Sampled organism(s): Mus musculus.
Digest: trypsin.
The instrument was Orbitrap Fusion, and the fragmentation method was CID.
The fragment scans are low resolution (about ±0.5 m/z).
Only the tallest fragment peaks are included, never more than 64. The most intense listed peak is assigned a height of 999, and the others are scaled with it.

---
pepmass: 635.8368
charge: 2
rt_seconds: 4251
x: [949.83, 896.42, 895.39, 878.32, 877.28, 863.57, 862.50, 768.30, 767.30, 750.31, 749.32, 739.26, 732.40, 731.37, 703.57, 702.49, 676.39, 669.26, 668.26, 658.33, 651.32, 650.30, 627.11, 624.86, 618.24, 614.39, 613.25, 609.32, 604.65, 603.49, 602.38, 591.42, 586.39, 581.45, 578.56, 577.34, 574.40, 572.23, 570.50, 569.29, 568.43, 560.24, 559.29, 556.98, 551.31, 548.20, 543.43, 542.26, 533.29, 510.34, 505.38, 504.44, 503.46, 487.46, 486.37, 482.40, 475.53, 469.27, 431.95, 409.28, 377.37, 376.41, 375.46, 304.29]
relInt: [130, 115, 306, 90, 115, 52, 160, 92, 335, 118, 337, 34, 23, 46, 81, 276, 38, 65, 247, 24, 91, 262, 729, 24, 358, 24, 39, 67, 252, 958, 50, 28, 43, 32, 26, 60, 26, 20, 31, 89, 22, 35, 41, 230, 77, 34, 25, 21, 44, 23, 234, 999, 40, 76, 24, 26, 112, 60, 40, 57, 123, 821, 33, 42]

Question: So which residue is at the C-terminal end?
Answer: Lysine (K)

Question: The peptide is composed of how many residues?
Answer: Its length is 9 residues.

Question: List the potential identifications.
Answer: GTYSC[+57.0215]VVQK[+229.1629] [0.99]

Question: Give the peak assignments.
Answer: y1 at 376.41; y2 at 504.44; y3 at 603.49; y4 at 702.49; y5 at 862.50; y6 at 949.83; y6^2 at 475.53; y7^2 at 556.98; b4 at 409.28; b5 at 569.29; b6 at 668.26; b7 at 767.30; b8 at 895.39; y2-18 at 486.37; y3-17 at 586.39; b3-18 at 304.29; b5-18 at 551.31; b6-18 at 650.30; b7-18 at 749.32; parent-18^2 at 627.11; y1+i at 377.37; y2+i at 505.38; y3+i at 604.65; b6-18+i at 651.32; b6+i at 669.26; y4+i at 703.57; b7-18+i at 750.31; b7+i at 768.30; y5+i at 863.57; b8+i at 896.42

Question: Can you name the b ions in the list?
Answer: b4, b5, b6, b7 and b8.